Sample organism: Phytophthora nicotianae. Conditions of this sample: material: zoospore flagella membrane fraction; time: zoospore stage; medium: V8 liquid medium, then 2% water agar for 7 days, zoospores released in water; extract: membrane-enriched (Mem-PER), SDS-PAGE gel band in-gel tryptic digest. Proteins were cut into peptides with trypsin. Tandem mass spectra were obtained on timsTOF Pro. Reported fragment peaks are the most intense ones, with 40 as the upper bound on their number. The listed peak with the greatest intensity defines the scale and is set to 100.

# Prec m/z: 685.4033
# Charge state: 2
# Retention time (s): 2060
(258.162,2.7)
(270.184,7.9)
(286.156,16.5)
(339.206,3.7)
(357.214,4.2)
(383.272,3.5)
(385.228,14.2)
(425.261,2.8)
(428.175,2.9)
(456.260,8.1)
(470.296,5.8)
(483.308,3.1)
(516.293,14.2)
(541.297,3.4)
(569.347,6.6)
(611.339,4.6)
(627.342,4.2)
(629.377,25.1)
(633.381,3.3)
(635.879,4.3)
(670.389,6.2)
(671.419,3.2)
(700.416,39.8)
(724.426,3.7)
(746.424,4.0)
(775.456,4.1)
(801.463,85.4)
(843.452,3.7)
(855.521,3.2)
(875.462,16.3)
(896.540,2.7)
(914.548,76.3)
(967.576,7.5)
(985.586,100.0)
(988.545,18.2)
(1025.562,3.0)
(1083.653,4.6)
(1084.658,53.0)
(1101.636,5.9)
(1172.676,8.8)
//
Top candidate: VWVALTAIQGVGR (very high, 99%)
Calculated monoisotopic mass: 1368.7878 Da; Mass error: +3.1 ppm; Share of listed intensity explained: 79%; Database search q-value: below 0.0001; Neutral mass: 1368.792 Da; Order not fixed by the main ion series: Q9-R13
Peak identities:
985.586  y10
801.463  y8
914.548  y9
1084.658  y11
700.416  y7
629.377  y6
286.156  b2
385.228  b3
516.293  y5
456.260  b4
967.576  y10-18
569.347  b5
670.389  b6
635.879  y12(2+)
357.214  internal ALTA
258.162  a2
896.540  y9-18